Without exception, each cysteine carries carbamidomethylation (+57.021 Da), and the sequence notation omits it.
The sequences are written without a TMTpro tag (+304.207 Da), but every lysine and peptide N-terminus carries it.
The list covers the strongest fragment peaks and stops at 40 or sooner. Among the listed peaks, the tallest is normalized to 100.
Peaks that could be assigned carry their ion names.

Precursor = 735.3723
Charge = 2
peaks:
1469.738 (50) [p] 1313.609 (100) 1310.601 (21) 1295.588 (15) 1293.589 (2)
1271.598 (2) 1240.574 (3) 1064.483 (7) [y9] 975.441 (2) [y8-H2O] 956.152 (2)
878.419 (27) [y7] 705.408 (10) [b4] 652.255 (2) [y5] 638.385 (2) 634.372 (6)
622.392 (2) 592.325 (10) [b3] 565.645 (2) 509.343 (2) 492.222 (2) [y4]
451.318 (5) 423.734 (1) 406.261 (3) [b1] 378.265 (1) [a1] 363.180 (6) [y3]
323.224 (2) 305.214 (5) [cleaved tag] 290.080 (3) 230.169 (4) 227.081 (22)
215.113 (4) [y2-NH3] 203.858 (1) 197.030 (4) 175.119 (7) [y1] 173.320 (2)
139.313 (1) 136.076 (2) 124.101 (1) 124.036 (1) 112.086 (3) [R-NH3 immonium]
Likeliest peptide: TADLLCEMGR (confidence 0.99)
Elemental formula: C54[13C]7H105N15[15N]2O20S2; Precursor mass error: -2.6 ppm; Share of listed intensity explained: 40%; Bond coverage: 7 of 9

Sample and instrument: The peptides result from digestion with trypsin. The peptides were measured on Orbitrap Exploris 480. Where isotope peaks gave a fragment's charge, it was converted to its singly charged m/z.